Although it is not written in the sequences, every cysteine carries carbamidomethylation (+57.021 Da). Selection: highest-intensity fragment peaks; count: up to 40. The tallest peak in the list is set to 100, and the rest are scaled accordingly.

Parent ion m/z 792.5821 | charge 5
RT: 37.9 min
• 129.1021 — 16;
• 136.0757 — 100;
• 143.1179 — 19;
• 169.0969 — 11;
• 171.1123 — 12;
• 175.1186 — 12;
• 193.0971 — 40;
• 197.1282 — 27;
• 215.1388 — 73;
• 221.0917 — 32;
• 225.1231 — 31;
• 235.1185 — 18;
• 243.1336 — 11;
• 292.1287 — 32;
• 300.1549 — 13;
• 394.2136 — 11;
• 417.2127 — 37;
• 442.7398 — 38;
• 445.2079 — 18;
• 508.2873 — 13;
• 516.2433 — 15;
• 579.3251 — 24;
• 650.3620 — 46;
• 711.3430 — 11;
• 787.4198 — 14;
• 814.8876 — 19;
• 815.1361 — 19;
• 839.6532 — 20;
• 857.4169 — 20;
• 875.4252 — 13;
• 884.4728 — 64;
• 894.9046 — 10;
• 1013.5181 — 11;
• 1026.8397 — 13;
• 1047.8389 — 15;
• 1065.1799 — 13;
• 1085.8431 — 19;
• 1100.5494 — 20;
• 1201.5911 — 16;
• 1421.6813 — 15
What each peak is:
136.0757  Imm-Y
143.1179  int. LG-CO
171.1123  int. LG
175.1186  y1
193.0971  int. GY-CO
215.1388  a2
221.0917  int. GY
225.1231  b2-H2O
235.1185  int. PH
243.1336  b2
292.1287  int. GYA
300.1549  b3
394.2136  y7 2+
442.7398  y8 2+
445.2079  b4-H2O
508.2873  y4
516.2433  b5-H2O
579.3251  y5
650.3620  y6
711.3430  y13 2+
787.4198  y7
884.4728  y8
1013.5181  y9
1085.8431  y28 3+
1100.5494  y10
1201.5911  y11
1421.6813  y13
Rank 1: ELGYAAVDDETTQQTM[Oxidation]RELKELGYTSEPHAAVAYR (90%)
Modified residues: oxidation on M16 | Elemental formula: C170H264N46O61S | Theoretical neutral mass: 3957.8691 Da | Precursor error: +1.3 ppm | Protein: Threonine synthase (thrC, P00934) | Protein positions: 325-359 | Observed mass: 3957.874 Da

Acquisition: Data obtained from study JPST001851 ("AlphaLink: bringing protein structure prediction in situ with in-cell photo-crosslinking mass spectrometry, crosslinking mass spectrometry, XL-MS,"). Species: Escherichia coli. Conditions of this sample: run type: fraction series; strain: K12; material: cells; treatment: photo-leucine labelling and in-cell UV crosslinking; dose: 0.75 mM photo-leucine; time: 22 h growth; medium: M9 minimal medium with 0.2% glucose; extract: membrane fraction, crosslinked peptides enriched by SCX and SEC; fraction: SCX20_SEC6. Proteolysis: trypsin. The peptides were measured on Orbitrap Fusion Lumos.